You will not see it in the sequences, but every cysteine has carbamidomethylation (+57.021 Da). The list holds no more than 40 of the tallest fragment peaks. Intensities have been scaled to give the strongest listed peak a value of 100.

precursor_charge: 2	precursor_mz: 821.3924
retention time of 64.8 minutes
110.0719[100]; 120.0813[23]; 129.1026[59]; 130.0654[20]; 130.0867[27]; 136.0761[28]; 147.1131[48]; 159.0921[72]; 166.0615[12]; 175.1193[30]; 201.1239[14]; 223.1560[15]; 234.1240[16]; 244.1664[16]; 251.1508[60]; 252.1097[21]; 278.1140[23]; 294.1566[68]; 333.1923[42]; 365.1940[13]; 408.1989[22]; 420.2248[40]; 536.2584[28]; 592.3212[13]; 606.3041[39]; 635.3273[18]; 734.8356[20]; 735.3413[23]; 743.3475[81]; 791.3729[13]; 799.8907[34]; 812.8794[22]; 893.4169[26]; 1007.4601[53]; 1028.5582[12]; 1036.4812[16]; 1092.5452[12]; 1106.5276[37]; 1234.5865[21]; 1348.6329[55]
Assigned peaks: Imm-H = 110.0719, a1 = 129.1026, y1-NH3 = 130.0867, y1 = 147.1131, Imm-W = 159.0921, internal HN = 252.1097, b2 = 294.1566, y2 = 333.1923, b3 = 408.1989, y3 = 420.2248, b4 = 536.2584, y4 = 606.3041, b5 = 635.3273, y12-NH3 2+ = 734.8356, y5 = 735.3413, y12 2+ = 743.3475, precursor-NH3 2+ = 812.8794, y7 = 893.4169, y8 = 1007.4601, b9 = 1036.4812, y9 = 1106.5276, y10 = 1234.5865, y11 = 1348.6329
Leading candidate: (carb)-LHNQVNGTEWSWK - very strong
PTMs: carbamylation on the N-terminus
Elemental formula: C73H104N22O22
Monoisotopic mass: 1640.7696 Da
Protein match: Exportin-1 (XPO1, O14980)
Position in protein: 480-492
Taxon: Homo sapiens
Observed mass: 1640.770 Da
Order taken from the database: G7-T8

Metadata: The sample was obtained from Homo sapiens. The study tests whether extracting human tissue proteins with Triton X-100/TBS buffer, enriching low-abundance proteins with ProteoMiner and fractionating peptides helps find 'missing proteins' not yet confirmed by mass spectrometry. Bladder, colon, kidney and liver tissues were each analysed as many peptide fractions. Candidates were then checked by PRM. Conditions of this sample: material: bladder tissue; method: LC-MS/MS, Q Exactive HF. Enzymatic digestion was performed using trypsin. Which fragmentation method? HCD.